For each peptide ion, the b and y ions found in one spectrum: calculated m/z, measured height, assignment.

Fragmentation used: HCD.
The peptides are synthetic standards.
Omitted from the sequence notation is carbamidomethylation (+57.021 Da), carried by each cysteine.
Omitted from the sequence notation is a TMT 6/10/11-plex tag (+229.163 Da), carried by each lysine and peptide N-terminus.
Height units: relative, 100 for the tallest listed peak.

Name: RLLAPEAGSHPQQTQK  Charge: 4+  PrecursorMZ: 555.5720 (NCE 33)
193.639 / 1 <b1^2>
252.671 / 1 <y2^2>
303.195 / 2 <y3^2>
306.723 / 1 <b3^2>
342.242 / 5 <b4^2>
367.224 / 1 <y4^2>
376.276 / 17 <y1>
386.271 / 1 <b1>
390.768 / 1 <b5^2>
421.245 / 9 <b10^3>
431.253 / 3 <y5^2>
453.596 / 2 <b11^3>
455.290 / 7 <b6^2>
479.780 / 100 <y6^2>
490.808 / 2 <b7^2>
496.282 / 30 <b12^3>
504.334 / 20 <y2>
512.937 / 6 <y12^3>
519.319 / 6 <b8^2>
538.969 / 16 <b13^3>
562.835 / 33 <b9^2>
572.651 / 4 <b14^3>
605.382 / 33 <y3>
612.439 / 1 <b3>
615.337 / 2 <b15^3>
620.336 / 2 <y9^2>
631.364 / 89 <b10^2>
655.854 / 6 <y10^2>
683.477 / 3 <b4>
720.376 / 2 <y11^2>
733.441 / 31 <y4>
743.920 / 3 <b12^2>
768.902 / 6 <y12^2>
807.949 / 1 <b13^2>
861.499 / 4 <y5>
958.552 / 3 <y6>
1037.630 / 1 <b8>
1124.662 / 10 <b9>

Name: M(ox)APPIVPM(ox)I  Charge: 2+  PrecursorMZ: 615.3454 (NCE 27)
279.137 / 5 <y2>
376.190 / 100 <y3>
448.243 / 7 <b2>
475.258 / 3 <y4>
545.295 / 1 <b3>
755.432 / 13 <b5>
853.485 / 3 <y8>
854.501 / 74 <b6>

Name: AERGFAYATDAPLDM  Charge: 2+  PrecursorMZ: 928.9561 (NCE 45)
150.058 / 16 <y1>
265.085 / 18 <y2>
301.207 / 29 <b1>
378.169 / 2 <y3>
430.250 / 29 <b2>
475.222 / 7 <y4>
512.774 / 31 <b7^2>
548.293 / 17 <b8^2>
586.351 / 15 <b3>
598.817 / 13 <b9^2>
643.372 / 3 <b4>
656.330 / 100 <b10^2>
691.849 / 3 <b11^2>
790.441 / 6 <b5>
861.478 / 11 <b6>
1024.541 / 9 <b7>
1095.578 / 5 <b8>
1196.626 / 4 <b9>
1311.653 / 29 <b10>

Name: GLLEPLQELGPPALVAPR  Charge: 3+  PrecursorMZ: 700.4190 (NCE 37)
175.119 / 4 <y1>
272.172 / 7 <y2>
287.192 / 1 <b1>
343.209 / 8 <y3>
362.229 / 8 <y7^2>
400.276 / 8 <b2>
410.756 / 23 <y8^2>
442.277 / 6 <y4>
513.360 / 15 <b3>
626.398 / 6 <y6>
642.402 / 100 <b4>
723.451 / 22 <y7>
739.455 / 8 <b5>
820.504 / 45 <y8>
852.539 / 29 <b6>
877.525 / 53 <y9>
980.598 / 7 <b7>
990.609 / 12 <y10>
1109.640 / 10 <b8>
1119.652 / 7 <y11>
1222.724 / 2 <b9>
1247.711 / 2 <y12>
1279.746 / 3 <b10>

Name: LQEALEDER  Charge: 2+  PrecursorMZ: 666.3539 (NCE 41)
175.119 / 45 <y1>
304.162 / 100 <y2>
343.254 / 20 <b1>
419.188 / 7 <y3>
471.313 / 18 <b2>
548.231 / 2 <y4>
600.355 / 33 <b3>
661.315 / 2 <y5>
671.393 / 28 <b4>
732.352 / 8 <y6>
784.477 / 8 <b5>
861.395 / 3 <y7>
913.519 / 4 <b6>
989.453 / 4 <y8>
1028.546 / 9 <b7>

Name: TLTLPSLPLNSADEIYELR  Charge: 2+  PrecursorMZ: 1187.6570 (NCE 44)
175.119 / 37 <y1>
288.203 / 40 <y2>
331.218 / 90 <b1>
417.246 / 4 <y3>
444.302 / 84 <b2>
545.350 / 100 <b3>
580.309 / 9 <y4>
658.434 / 35 <b4>
693.393 / 18 <y5>
755.486 / 3 <b5>
822.436 / 45 <y6>
842.518 / 14 <b6>
937.463 / 4 <y7>
955.603 / 6 <b7>
1008.500 / 4 <y8>
1095.532 / 6 <y9>
1209.575 / 5 <y10>
1322.659 / 2 <y11>
1419.711 / 12 <y12>
1532.796 / 2 <y13>
1619.828 / 1 <y14>
1716.880 / 10 <y15>